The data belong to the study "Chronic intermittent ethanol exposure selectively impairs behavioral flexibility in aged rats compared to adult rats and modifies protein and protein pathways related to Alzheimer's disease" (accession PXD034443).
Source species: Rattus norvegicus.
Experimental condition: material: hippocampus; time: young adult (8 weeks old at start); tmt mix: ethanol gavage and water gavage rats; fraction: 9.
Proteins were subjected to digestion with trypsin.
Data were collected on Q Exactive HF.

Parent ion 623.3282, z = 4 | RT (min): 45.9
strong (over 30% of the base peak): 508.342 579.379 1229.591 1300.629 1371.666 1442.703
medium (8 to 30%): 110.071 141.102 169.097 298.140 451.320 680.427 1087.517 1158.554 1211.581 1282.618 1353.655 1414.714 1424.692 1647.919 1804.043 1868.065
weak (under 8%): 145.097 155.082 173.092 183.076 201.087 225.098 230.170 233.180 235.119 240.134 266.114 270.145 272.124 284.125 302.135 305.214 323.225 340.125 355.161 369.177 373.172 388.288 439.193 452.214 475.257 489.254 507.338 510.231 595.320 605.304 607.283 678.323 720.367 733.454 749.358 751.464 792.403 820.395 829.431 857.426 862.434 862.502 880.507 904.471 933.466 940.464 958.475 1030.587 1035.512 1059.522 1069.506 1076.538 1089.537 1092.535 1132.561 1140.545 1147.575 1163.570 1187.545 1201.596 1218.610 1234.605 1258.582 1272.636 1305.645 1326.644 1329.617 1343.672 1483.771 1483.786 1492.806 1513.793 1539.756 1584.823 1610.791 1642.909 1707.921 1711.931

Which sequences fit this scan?
  HSDVALPHTEAAAAAPAEATAGK[TMTpro] - 99%

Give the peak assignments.
110.071 (imm. H), 141.102 (int AP-CO), 145.097 (int AT-CO), 155.082 (int AT-H2O), 169.097 (int AP), 173.092 (int AT), 183.076 (int EA-H2O), 201.087 (int EA), 225.098 (b_2), 235.119 (int PH), 240.134 (int AAP), 272.124 (int EAA), 284.125 (int SDV-H2O), 298.140 (int PAE), 302.135 (int SDV), 305.214 (intact tag), 340.125 (b_3), 369.177 (int APAE), 373.172 (int SDVA), 439.193 (b_4), 451.320 (y_1), 508.342 (y_2), 510.231 (b_5), 579.379 (y_3), 605.304 (b_6-H2O), 607.283 (int PHTEAA), 680.427 (y_4), 720.367 (b_7), 733.454 (y_5-H2O), 751.464 (y_5), 829.431 (a_8), 857.426 (b_8), 862.502 (y_6-H2O), 880.507 (y_6), 940.464 (b_9-H2O), 958.475 (b_9), 1030.587 (y_8-H2O), 1059.522 (a_10), 1069.506 (b_10-H2O), 1087.517 (b_10), 1140.545 (b_11-H2O), 1158.554 (b_11), 1201.596 (a_12), 1211.581 (b_12-H2O), 1229.591 (b_12), 1272.636 (a_13), 1282.618 (b_13-H2O), 1300.629 (b_13), 1343.672 (a_14), 1353.655 (b_14-H2O), 1371.666 (b_14), 1414.714 (a_15), 1424.692 (b_15-H2O), 1442.703 (b_15), 1539.756 (b_16), 1610.791 (b_17)

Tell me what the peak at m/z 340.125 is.
m/z 340.125: b_3, the first 3 residues (HSD), charge 1+.